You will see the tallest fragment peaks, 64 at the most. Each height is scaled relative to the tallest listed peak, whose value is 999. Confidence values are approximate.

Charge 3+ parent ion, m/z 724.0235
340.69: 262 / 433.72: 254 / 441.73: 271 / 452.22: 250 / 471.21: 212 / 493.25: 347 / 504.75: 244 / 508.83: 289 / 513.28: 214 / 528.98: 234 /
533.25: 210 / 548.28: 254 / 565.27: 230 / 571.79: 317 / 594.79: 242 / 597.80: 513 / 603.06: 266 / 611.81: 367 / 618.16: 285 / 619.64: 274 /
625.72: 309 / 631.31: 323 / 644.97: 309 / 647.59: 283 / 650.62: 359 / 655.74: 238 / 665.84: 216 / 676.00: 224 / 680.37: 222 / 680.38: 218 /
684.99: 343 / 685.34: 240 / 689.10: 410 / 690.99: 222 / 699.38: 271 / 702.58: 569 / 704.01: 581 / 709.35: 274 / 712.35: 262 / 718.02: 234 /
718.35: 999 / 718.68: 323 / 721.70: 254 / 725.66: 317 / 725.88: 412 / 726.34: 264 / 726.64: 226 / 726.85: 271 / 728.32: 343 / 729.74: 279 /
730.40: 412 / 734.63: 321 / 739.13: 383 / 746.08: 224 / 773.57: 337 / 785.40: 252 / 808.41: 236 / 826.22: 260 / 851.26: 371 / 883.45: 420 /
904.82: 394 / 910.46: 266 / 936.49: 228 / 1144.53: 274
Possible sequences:
1. APRSTGPGTGTGTAYDRKDYV - 60%
Peaks accounted for: 718.35 [prec-NH3+++]; 597.80 [b14-H2O++]; 441.73 [b10++]; 340.69 [y5++]; 718.02 [prec-H2O+++]; 680.37 [y5+]; 513.28 [b5+]; 471.21 [y7-NH3++]

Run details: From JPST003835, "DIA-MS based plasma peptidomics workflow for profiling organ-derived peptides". The sample material stems from Mus musculus. Sample conditions: material: liver; extract: endogenous peptide extract. Digestion enzyme: none used. Mass spectrometer: timsTOF HT.